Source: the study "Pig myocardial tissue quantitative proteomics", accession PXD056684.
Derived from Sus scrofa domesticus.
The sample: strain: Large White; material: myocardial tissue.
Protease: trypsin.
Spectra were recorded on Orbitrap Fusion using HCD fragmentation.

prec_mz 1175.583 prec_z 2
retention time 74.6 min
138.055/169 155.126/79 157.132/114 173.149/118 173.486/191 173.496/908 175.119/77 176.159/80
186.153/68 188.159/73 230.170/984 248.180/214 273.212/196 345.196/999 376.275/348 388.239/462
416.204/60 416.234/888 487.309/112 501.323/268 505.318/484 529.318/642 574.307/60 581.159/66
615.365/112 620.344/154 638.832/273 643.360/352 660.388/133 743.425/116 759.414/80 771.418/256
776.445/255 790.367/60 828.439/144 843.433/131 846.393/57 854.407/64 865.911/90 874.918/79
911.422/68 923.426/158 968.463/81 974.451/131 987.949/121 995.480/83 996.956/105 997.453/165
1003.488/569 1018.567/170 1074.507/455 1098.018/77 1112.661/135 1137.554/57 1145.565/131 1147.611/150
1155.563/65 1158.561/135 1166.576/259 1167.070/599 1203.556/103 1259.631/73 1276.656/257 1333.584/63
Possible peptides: {"[+229.1629]-DAINQGMDEELERDEK[+229.1629]": 0.99}
PTMs: a TMT 6/10/11-plex tag on the N-terminus and a TMT 6/10/11-plex tag on K16; Calculated monoisotopic mass: 2349.1524 Da; Matched intensity: 71%; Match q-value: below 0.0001; Source protein: Pyruvate dehydrogenase E1 component subunit beta (PDHB, A0A8D1B2N4); Precursor neutral mass: 2349.151 Da
Fragment matches:
y1	376.28
y2	505.32
y3	620.34
y4	776.45
y6	1018.57
y7	1147.61
y8	1276.66
y8++	638.83
y12++	854.41
y13++	911.42
y15++	1003.49
b1	345.20
b2	416.23
b3	529.32
b4	643.36
b5	771.42
b6	828.44
b8	1074.51
b9	1203.56
b13++	865.91
b14++	923.43
b15++	987.95
y2-H2O	487.31
y4-NH3	759.41
y8-NH3	1259.63
a2	388.24
a3	501.32
a4	615.37
a5	743.43
p-H2O++	1166.58
p-NH3++	1167.07
tag ion	230.17